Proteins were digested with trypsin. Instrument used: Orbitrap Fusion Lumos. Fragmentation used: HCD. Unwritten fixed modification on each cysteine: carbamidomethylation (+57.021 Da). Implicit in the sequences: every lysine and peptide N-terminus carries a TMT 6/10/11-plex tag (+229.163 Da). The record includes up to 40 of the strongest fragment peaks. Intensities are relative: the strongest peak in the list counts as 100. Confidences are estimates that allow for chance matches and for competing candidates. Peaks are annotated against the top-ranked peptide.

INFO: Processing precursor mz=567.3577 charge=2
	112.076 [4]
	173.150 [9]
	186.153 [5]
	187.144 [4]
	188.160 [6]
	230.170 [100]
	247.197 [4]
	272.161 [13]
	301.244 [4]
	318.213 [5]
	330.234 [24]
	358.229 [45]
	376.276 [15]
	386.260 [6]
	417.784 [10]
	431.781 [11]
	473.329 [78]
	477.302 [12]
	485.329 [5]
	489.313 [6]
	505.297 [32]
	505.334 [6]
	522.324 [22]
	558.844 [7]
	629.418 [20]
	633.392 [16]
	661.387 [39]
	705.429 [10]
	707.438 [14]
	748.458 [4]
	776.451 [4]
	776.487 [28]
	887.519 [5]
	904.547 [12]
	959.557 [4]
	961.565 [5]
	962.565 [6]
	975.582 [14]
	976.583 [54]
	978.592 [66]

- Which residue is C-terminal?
  Lysine, symbol K.

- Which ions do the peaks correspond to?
  y(1)	376.28
y(2)	473.33
y(5)	748.46
b(2)	386.26
b(5)	661.39
a(1)	301.24
a(5)	633.39
precursor-NH3²⁺	558.84
cleaved tag	230.17

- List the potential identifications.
  VGAGFPK
Match probability: 98%

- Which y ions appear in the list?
  y1, y2 and y5.